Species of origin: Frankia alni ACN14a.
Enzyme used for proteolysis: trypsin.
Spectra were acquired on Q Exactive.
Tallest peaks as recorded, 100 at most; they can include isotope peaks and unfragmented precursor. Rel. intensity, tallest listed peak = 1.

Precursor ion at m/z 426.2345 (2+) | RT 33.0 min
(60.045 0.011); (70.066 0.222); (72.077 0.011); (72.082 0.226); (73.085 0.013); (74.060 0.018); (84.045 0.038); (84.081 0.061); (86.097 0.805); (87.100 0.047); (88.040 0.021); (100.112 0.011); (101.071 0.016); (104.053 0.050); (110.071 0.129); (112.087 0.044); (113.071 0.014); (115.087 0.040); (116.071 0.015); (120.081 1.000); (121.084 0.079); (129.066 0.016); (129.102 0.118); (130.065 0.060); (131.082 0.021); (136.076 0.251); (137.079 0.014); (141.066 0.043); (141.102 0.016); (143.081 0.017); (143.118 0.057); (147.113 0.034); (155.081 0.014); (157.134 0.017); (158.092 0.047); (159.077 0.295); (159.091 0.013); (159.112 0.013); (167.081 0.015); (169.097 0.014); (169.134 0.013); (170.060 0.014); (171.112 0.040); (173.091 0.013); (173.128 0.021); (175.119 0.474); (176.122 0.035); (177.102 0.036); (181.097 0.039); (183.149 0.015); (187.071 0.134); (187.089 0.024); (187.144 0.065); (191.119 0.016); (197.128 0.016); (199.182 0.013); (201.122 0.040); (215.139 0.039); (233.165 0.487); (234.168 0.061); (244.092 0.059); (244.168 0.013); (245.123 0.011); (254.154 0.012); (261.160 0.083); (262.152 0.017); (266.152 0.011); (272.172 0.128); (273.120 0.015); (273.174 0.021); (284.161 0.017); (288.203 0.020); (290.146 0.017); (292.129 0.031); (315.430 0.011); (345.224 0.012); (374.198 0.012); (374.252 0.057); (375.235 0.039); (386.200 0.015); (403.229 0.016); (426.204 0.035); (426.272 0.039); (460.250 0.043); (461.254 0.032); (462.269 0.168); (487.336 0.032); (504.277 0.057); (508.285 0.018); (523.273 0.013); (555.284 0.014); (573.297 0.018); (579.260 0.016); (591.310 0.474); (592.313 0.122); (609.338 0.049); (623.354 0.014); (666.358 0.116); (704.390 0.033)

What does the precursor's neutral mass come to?
Result 850.454 Da; calc: (m/z − 1.00728) × 2.

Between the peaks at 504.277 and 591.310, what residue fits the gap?
A residue mass of 87.032, that of serine (S), matches the observed gap of 87.033.

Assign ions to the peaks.
y(1) +R (175.12), y(2) +D (290.15), y(3) +L (403.23), y(4) +T (504.28), y(5) +S (591.31), y(6) +L (704.39), b(2) +FL (261.16), y(1)-NH3 (158.09), y(2)-NH3 (273.12), y(3)-NH3 (386.20), y(5)-H2O (573.30), a(2) (233.17), int. LS-CO (173.13), int. TL-CO (187.14), int. TL-H2O (197.13), int. LS (201.12), int. TL (215.14), S immonium (60.05), T immonium (74.06), L/I immonium (86.10), D immonium (88.04), R-NH3 immonium (112.09), F immonium (120.08), L/I immonium isotope (87.10), F immonium isotope (121.08), y(1) isotope (176.12), a(2) isotope (234.17), y(5) isotope (592.31)

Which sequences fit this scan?
FLSTLDR (99%)
Likely also present: DAGFSISR [z=2] - b(2) (187.07), b(3) (244.09), y(2) (262.15), y(3) (375.24), y(4) (462.27), y(5) (609.34), y(6) (666.36)